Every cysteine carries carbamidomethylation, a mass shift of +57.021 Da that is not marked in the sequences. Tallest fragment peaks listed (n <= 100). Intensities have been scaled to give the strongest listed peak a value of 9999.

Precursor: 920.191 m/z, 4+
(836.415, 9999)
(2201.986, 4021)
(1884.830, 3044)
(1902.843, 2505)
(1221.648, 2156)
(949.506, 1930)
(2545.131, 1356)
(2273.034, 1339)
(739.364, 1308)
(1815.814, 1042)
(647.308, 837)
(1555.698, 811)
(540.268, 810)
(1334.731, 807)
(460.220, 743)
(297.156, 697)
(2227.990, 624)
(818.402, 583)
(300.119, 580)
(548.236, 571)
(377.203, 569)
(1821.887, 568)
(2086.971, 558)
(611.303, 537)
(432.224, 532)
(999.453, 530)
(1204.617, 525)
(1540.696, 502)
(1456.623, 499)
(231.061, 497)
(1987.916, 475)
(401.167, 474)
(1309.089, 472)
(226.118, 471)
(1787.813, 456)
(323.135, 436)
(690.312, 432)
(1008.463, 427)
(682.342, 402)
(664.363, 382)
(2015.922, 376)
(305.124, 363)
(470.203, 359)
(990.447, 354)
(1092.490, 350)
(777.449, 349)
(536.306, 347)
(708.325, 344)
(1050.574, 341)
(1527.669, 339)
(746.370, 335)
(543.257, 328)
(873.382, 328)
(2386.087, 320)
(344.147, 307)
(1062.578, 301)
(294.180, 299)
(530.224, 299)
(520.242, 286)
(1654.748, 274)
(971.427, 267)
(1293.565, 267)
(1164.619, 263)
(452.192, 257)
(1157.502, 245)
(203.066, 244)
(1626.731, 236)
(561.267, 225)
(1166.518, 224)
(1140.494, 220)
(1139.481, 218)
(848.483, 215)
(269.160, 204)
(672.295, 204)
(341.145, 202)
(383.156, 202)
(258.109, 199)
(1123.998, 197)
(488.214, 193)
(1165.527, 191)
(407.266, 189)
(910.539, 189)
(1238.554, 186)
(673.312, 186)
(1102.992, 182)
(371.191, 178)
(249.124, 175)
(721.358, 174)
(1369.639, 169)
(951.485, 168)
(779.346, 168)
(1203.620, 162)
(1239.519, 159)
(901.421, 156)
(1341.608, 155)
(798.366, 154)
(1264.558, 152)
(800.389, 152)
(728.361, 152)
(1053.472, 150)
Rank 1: DDLPSDTFVVYQGHHGDFGASIADAILPGAAYTEK - 90%
Intensity explained: 42%
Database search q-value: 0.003
Source protein: Molybdopterin oxidoreductase domain-containing protein (g.22928, A0A1B6G8P4)
Neutral mass: 3676.735 Da
Assignments:
836.415	y8
949.506	y9
2545.131	b24
739.364	y7
647.308	internal-PSDTFV
540.268	y4
460.220	internal-PGAAY
297.156	internal-PGAA
2227.990	b21-18
818.402	y8-18
300.119	internal-PSD
548.236	internal-PSDTF
377.203	y3
611.303	y5
231.061	b2
401.167	internal-PSDT
226.118	internal-PGA
682.342	y6
990.447	b9
344.147	b3
1062.578	y10
203.066	a2
561.267	internal-PGAAYT
258.109	internal-ADA
371.191	internal-IADA
721.358	y7-18
779.346	b14-17^2
1264.558	b24-17^2

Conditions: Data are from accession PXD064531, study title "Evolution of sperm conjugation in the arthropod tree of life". Sample conditions: organism: Cuerna striata; material: spermatostyles (pooled from several males); extract: SDS-PAGE gel slice, in-gel tryptic digest; fraction: gel slice 2. Cleaved with trypsin. Data acquired on Orbitrap Fusion Lumos.